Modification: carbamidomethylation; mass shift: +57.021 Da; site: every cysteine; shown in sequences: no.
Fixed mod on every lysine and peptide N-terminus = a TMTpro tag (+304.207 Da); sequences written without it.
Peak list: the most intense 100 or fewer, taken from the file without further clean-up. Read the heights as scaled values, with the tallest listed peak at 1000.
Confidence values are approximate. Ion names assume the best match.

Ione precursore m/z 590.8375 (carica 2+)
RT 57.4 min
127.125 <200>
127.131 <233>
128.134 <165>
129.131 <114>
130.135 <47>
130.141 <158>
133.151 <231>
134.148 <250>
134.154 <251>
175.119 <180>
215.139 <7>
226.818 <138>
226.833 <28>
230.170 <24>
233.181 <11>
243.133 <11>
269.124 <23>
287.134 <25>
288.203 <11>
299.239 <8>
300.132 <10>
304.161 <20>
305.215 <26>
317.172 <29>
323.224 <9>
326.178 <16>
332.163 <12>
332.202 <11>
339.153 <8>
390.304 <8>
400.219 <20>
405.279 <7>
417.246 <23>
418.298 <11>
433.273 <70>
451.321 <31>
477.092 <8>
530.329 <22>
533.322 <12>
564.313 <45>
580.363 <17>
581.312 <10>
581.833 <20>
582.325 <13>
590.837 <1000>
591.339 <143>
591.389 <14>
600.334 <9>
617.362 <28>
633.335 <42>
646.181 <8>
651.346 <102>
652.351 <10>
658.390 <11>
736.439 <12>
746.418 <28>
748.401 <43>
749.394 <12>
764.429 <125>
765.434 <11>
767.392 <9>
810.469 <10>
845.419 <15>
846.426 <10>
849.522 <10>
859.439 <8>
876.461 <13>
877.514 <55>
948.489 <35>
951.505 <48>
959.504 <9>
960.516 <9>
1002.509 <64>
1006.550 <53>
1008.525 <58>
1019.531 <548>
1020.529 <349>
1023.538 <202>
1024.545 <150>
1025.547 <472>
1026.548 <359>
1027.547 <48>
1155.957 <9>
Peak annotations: 127.125 reporter, 127.131 reporter, 128.134 reporter, 129.131 reporter, 130.135 reporter, 130.141 reporter, 133.151 reporter, 134.148 reporter, 134.154 reporter, 175.119 y1, 287.134 y2-NH3, 304.161 y2, 305.215 tag ion, 332.163 internal MSL, 400.219 y3-NH3, 405.279 a1, 417.246 y3, 433.273 b1, 530.329 y4, 564.313 b2, 581.833 prec-H2O++, 582.325 prec-NH3++, 590.837 prec++, 591.339 prec++ isotope, 600.334 y5-NH3, 617.362 y5, 633.335 b3-H2O, 651.346 b3, 652.351 b3 isotope, 736.439 a4, 746.418 b4-H2O, 748.401 y6, 764.429 b4, 765.434 b4 isotope, 849.522 a5, 877.514 b5, 1006.550 b6
Sequence: QMSLLER (confidence 99%)
PTMs: only the fixed ones
Error: -0.2 ppm
Intensity explained: 57%
Bond coverage: 6 of 6
Observed mass: 1179.660 Da
Stretches of unproven order: none

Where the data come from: Digestion was done with trypsin. MS used: Orbitrap Fusion Lumos.